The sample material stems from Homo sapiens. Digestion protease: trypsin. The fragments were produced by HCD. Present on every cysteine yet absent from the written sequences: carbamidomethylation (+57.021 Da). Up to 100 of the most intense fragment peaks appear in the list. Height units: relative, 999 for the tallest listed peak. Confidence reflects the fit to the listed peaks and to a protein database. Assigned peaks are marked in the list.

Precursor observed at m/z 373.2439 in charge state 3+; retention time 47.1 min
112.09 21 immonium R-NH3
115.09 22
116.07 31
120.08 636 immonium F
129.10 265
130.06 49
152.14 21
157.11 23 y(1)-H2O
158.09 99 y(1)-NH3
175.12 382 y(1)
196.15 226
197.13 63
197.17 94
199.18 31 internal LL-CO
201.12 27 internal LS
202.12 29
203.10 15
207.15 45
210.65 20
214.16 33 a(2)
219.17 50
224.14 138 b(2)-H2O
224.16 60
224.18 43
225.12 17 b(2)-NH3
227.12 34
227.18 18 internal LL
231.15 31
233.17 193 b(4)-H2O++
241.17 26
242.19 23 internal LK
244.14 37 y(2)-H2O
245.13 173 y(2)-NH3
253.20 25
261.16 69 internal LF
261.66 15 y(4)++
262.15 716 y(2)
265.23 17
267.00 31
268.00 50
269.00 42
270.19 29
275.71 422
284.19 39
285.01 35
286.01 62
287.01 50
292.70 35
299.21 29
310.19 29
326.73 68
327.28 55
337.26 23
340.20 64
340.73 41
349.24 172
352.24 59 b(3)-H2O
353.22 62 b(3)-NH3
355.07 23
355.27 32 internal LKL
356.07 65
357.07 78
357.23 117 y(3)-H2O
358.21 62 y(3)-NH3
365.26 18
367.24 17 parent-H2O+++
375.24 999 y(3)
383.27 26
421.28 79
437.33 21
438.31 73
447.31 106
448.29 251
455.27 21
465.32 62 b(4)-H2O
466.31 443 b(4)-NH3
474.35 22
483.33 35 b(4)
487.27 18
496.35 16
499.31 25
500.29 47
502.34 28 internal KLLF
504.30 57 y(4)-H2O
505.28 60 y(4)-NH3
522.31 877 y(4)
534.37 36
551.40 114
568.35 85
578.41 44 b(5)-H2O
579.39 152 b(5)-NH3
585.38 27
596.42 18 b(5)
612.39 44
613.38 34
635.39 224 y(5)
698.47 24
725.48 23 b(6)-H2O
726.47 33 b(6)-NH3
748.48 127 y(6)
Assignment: QLKLLFLSR (prob. 99%)
Modifications: none; Calculated mass: 1116.7019 Da; Intensity explained: 63%; Bonds covered: 6 of 8; Source protein: Leucine-rich repeat transmembrane protein FLRT1 (FLRT1, Q9NZU1); Location: 178-186; Neutral mass: 1116.710 Da; Order not fixed by the main ion series: Q1-K3